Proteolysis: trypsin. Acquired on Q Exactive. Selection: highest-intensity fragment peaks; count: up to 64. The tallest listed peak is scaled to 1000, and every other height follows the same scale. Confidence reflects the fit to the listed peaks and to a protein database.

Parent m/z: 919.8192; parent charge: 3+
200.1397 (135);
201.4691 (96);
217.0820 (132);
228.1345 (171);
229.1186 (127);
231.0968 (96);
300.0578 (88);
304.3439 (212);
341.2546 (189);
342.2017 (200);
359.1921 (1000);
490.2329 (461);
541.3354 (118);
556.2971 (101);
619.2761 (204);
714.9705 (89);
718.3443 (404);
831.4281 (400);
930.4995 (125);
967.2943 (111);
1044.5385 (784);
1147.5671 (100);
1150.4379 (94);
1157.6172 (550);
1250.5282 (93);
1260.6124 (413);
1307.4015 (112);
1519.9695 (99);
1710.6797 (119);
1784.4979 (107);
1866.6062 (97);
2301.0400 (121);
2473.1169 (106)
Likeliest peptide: KLVEATTWDLLNLNTDVIVEMPDK
ID confidence: 90%
Modifications: none
Chemical formula: C123H201N29O40S
Error: +1.9 ppm
Bonds covered: 11 of 23
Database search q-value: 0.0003
Order taken from the database: K1-V3, E4-A5, T6-D9, L11-L13, N14-D16, P22-K24
Ions assigned:
ion	m/z
int LN-CO	200.1397
int TD	217.0820
int LN	228.1345
int VE	229.1186
b3	341.2546
int LVE	342.2017
y3	359.1921
y4	490.2329
b5	541.3354
y5	619.2761
y6	718.3443
y7	831.4281
y8	930.4995
b9	1044.5385
b10	1157.6172
y11	1260.6124